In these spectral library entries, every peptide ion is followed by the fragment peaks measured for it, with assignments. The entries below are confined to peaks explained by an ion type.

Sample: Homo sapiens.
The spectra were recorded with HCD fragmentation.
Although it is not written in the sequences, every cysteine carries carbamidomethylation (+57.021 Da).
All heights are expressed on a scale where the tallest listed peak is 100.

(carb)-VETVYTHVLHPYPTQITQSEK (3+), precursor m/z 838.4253
129.102 43 y1-H2O
136.076 27 imm. Y
143.082 52 b1
147.113 20 y1
173.129 16 int(TV-CO)
201.124 24 int(TV)
272.124 64 b2
355.162 46 b3-H2O
363.187 19 y3
373.173 22 b3
402.177 21 int(YTH)
454.230 29 b4-H2O
501.246 20 int(VYTH)
592.294 39 y5
705.379 18 y6
889.467 17 y15^2
972.479 20 b8
1021.522 40 y17^2
1031.539 100 y9
1291.652 82 y11
1428.715 20 y12
1541.788 18 y13
Confidence: very high, 99%